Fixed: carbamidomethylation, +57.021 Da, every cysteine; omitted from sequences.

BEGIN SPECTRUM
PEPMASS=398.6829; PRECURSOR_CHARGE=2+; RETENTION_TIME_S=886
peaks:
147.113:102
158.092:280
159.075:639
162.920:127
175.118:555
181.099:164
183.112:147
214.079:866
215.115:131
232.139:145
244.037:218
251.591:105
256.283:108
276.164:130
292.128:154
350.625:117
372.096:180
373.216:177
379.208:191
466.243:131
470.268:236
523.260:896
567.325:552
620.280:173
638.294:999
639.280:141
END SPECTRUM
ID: SADGSFGR
Chance of being right: 0.99
Also possible: none
Modifications: none
Calculated monoisotopic mass: 795.3511 Da
Precursor error: +0.1 ppm
Share of listed intensity explained: 56%
Bonds covered: 6 of 7
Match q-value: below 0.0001
Measured neutral mass: 795.351 Da
Assignments: 158.092: y1-NH3+, 159.075: b2+, 175.118: y1+, 215.115: y2-NH3+, 232.139: y2+, 292.128: int GSF, 379.208: y3+, 466.243: y4+, 523.260: y5+, 620.280: y6-H2O+, 638.294: y6+

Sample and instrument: Organism: Mycobacterium tuberculosis. Sample conditions: material: cells; medium: Middlebrook 7H9 with OADC; extract: whole-cell lysate, in-gel trypsin digest. The proteins underwent trypsin digestion. Measurements were performed with Q Exactive as the instrument.